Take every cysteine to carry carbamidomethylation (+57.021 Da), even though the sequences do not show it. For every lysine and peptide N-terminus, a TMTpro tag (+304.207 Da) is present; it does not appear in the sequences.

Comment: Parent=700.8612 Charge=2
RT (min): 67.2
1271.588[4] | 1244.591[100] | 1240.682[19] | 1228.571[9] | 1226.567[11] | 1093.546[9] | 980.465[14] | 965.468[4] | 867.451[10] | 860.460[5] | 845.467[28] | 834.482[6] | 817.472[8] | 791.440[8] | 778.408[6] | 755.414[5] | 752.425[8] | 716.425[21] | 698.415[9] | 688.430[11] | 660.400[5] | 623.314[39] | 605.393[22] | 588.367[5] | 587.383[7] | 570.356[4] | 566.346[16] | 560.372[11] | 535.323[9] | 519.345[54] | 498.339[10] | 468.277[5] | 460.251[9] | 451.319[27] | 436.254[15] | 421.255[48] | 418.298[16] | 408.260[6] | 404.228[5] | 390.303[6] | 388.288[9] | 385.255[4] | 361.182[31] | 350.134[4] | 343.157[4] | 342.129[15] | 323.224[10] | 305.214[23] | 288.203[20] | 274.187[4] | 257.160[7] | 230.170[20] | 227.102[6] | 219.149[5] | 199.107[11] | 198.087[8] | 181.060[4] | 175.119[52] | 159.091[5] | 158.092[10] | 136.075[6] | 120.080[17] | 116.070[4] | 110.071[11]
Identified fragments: y1 175.119, y3 421.255, y5 623.314, whole tag 305.214, Imm-F 120.080, b1 436.254, b6 980.465, y1-NH3 158.092, b2 535.323, y2-NH3 257.160, a1 408.260, b4 778.408, y3-NH3 404.228, y8 965.468, internal-SDF 350.134, y2 274.187
Peptide call: MVQN(+0.98)SDFVR 0.98
Mods: deamidation on N4; Elemental formula: C54[13C]7H98N14[15N]2O19S; Mass error: -0.9 ppm; Explained intensity: 29%; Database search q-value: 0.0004; Protein's organism: Mus musculus; Observed mass: 1399.708 Da; Order not fixed by the main ion series: Q3-N4, S5-D6

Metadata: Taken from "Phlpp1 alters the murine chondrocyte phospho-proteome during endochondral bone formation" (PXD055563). The analysed material came from Mus musculus. Proteolysis was carried out with trypsin. The instrument in this experiment was Orbitrap Fusion Lumos.